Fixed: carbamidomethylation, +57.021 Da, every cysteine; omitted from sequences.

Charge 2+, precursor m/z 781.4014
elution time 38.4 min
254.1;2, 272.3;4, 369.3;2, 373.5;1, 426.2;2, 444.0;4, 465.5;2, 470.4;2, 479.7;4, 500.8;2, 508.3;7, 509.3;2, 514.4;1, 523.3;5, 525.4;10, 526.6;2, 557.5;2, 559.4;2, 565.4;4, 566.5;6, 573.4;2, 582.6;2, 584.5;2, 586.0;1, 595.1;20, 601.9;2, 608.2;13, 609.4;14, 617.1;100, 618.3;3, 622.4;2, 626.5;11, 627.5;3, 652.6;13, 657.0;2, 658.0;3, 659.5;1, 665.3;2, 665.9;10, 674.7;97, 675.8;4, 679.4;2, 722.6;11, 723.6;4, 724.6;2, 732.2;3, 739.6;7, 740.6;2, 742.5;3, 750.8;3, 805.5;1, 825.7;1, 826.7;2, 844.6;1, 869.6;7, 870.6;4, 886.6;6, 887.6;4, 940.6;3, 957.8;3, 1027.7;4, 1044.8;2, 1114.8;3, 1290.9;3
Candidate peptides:
1. VDDTSSAFITPRPR - very strong
Elemental formula: C67H108N20O23; Calculated monoisotopic mass: 1560.7896 Da; Error: -0.9 ppm; Intensity explained: 72%; Bond coverage: 8 of 13; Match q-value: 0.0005; Protein match: Zona pellucida sperm-binding protein 3 (ZP3, P79762); Protein's organism: Gallus gallus; Residues the ladder does not order: V1-D2, S5-A7, P11-R12, P13-R14
Assigned peaks:
254.1;2 "unassigned", 272.3;4 "y_2", 369.3;2 "unassigned", 373.5;1 "unassigned", 426.2;2 "unassigned", 444.0;4 "y_7++", 465.5;2 "unassigned", 470.4;2 "unassigned", 479.7;4 "unassigned", 500.8;2 "unassigned", 508.3;7 "y_4-NH3", 509.3;2 "y_4-NH3 isotope", 514.4;1 "unassigned", 523.3;5 "unassigned", 525.4;10 "y_4", 526.6;2 "y_4 isotope", 557.5;2 "unassigned", 559.4;2 "unassigned", 565.4;4 "unassigned", 566.5;6 "y_10++", 573.4;2 "unassigned", 582.6;2 "unassigned", 584.5;2 "unassigned", 586.0;1 "unassigned", 595.1;20 "unassigned", 601.9;2 "unassigned", 608.2;13 "y_11-H2O++", 609.4;14 "y_5-NH3", 617.1;100 "y_11++", 618.3;3 "unassigned", 622.4;2 "unassigned", 626.5;11 "y_5", 627.5;3 "y_5 isotope", 652.6;13 "unassigned", 657.0;2 "unassigned", 658.0;3 "unassigned", 659.5;1 "unassigned", 665.3;2 "unassigned", 665.9;10 "unassigned", 674.7;97 "y_12++", 675.8;4 "unassigned", 679.4;2 "unassigned", 722.6;11 "y_6-NH3", 723.6;4 "y_6-NH3 isotope", 724.6;2 "unassigned", 732.2;3 "unassigned", 739.6;7 "y_6", 740.6;2 "y_6 isotope", 742.5;3 "unassigned", 750.8;3 "unassigned", 805.5;1 "unassigned", 825.7;1 "unassigned", 826.7;2 "unassigned", 844.6;1 "unassigned", 869.6;7 "y_7-NH3", 870.6;4 "y_7-NH3 isotope", 886.6;6 "y_7", 887.6;4 "y_7 isotope", 940.6;3 "y_8-NH3", 957.8;3 "unassigned", 1027.7;4 "y_9-NH3", 1044.8;2 "unassigned", 1114.8;3 "unassigned", 1290.9;3 "unassigned"

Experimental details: Sample source (organism): Gallus gallus. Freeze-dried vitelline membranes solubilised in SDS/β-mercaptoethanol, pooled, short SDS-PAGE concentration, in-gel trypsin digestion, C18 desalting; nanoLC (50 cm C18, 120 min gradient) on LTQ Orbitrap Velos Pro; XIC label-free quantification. The enzyme used for digestion was trypsin. Acquisition instrument: LTQ Orbitrap Velos. The fragment scans are low resolution (about ±0.5 m/z).